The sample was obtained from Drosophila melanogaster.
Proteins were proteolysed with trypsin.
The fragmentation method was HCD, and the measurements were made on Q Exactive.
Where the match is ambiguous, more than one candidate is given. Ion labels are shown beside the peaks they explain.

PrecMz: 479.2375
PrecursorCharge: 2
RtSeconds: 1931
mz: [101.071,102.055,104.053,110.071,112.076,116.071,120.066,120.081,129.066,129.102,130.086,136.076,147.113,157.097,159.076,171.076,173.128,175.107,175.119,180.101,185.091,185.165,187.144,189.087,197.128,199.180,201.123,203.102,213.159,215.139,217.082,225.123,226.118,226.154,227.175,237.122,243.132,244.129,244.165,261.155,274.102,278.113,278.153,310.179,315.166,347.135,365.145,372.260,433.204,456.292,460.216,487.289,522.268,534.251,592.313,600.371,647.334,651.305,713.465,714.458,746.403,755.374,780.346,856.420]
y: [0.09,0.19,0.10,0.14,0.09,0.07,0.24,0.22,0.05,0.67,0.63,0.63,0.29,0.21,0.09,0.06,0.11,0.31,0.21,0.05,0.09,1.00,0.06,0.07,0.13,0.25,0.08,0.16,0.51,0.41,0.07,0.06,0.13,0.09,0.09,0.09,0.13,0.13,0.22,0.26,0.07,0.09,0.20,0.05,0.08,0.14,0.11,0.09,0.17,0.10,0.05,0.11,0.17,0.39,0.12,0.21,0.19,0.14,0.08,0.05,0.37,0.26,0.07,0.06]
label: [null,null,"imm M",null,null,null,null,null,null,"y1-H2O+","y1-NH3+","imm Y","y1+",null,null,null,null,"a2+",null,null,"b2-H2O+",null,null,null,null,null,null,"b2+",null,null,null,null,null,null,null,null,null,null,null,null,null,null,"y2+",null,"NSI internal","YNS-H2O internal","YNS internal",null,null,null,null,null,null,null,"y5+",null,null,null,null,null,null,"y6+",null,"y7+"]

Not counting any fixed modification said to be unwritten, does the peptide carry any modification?
No, none.

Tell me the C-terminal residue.
Lysine, written K.

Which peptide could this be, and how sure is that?
#1 TTYNSIMK (very strong)